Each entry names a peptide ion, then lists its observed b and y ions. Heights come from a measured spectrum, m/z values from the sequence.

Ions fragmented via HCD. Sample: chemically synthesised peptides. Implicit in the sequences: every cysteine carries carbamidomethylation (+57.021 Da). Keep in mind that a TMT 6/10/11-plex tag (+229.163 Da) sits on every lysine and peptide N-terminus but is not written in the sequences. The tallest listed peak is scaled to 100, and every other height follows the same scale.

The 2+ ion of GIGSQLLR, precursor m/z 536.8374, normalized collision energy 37
175.119, 86 <y1>
287.192, 15 <b1>
288.203, 6 <y2>
337.203, 1 <y6^2+>
400.276, 12 <b2>
401.287, 4 <y3>
457.297, 14 <b3>
529.346, 4 <y4>
544.329, 21 <b4>
616.378, 4 <y5>
672.388, 100 <b5>
673.399, 39 <y6>
785.472, 74 <b6>
786.483, 26 <y7>
898.556, 27 <b7>

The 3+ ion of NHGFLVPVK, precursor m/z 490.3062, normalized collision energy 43
241.140, 58 <b2^2+>
269.650, 100 <b3^2+>
286.702, 7 <y3^2+>
343.185, 25 <b4^2+>
344.213, 14 <b1>
376.276, 48 <y1>
399.727, 2 <b5^2+>
475.344, 22 <y2>
481.272, 8 <b2>
538.294, 33 <b3>
572.397, 37 <y3>
671.465, 1 <y4>
685.362, 15 <b4>
798.446, 3 <b5>

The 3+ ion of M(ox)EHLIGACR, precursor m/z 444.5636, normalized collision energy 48
175.119, 69 <y1>
322.157, 14 <b3^2+>
335.150, 11 <y2>
377.206, 25 <b1>
406.187, 9 <y3>
463.208, 100 <y4>
506.248, 35 <b2>
576.292, 64 <y5>
643.307, 11 <b3>
689.376, 17 <y6>

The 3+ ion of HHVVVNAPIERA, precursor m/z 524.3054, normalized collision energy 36
246.156, 7 <y2>
252.648, 83 <b2^2+>
293.171, 15 <y5^2+>
302.182, 100 <b3^2+>
351.716, 54 <b4^2+>
367.229, 43 <b1>
375.199, 4 <y3>
401.250, 9 <b5^2+>
458.272, 17 <b6^2+>
488.283, 9 <y4>
493.790, 9 <b7^2+>
504.288, 87 <b2>
585.336, 58 <y5>
603.356, 21 <b3>
656.373, 23 <y6>
702.425, 10 <b4>
770.416, 48 <y7>
869.484, 40 <y8>
968.552, 28 <y9>

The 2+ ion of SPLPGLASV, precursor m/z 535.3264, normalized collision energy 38
118.086, 9 <y1>
205.118, 33 <y2>
276.155, 2 <y3>
317.202, 13 <b1>
414.255, 2 <b2>
527.339, 71 <b3>
543.314, 2 <y6>
624.392, 1 <b4>
681.413, 100 <b5>
794.497, 33 <b6>
865.534, 12 <b7>

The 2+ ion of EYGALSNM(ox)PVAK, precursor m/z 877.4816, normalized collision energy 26
359.213, 67 <b1>
376.276, 100 <y1>
447.313, 67 <y2>
522.276, 33 <b2>
643.434, 100 <y4>
650.335, 67 <b4>
763.419, 100 <b5>
850.451, 33 <b6>
964.494, 33 <b7>
991.544, 33 <y7>
1111.529, 67 <b8>
1378.687, 33 <b11>

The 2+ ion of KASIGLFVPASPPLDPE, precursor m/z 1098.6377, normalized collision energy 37
148.060, 3 <y1>
245.113, 73 <y2>
360.140, 17 <y3>
570.277, 15 <y5>
587.428, 41 <b1>
637.915, 77 <b8^2+>
658.465, 23 <b2>
667.330, 100 <y6>
686.442, 1 <b9^2+>
721.960, 4 <b10^2+>
745.497, 28 <b3>
754.362, 3 <y7>
858.581, 24 <b4>
915.603, 32 <b5>
1028.687, 56 <b6>
1175.755, 90 <b7>
1274.824, 61 <b8>
1371.876, 1 <b9>
1442.914, 7 <b10>
1529.946, 6 <b11>

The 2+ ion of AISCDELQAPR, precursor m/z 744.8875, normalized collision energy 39
175.119, 23 <y1>
272.172, 45 <y2>
301.207, 100 <b1>
343.209, 19 <y3>
414.291, 40 <b2>
471.267, 8 <y4>
501.323, 15 <b3>
584.352, 25 <y5>
661.354, 7 <b4>
713.394, 42 <y6>
776.381, 37 <b5>
828.421, 4 <y7>
905.424, 39 <b6>
988.452, 5 <y8>
1018.508, 12 <b7>
1075.484, 14 <y9>
1146.566, 7 <b8>
1188.568, 10 <y10>
1217.603, 2 <b9>

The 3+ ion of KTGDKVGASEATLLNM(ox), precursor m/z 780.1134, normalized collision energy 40
166.053, 100 <y1>
280.096, 88 <y2>
294.218, 5 <b1^2+>
344.742, 2 <b2^2+>
393.180, 6 <y3>
430.766, 37 <b4^2+>
587.428, 23 <b1>
609.395, 21 <b5^2+>
658.929, 18 <b6^2+>
687.440, 17 <b7^2+>
722.958, 22 <b8^2+>
745.497, 3 <b3>
766.474, 21 <b9^2+>
830.995, 78 <b10^2+>
860.524, 47 <b4>
866.514, 55 <b11^2+>
917.038, 31 <b12^2+>
973.580, 7 <b13^2+>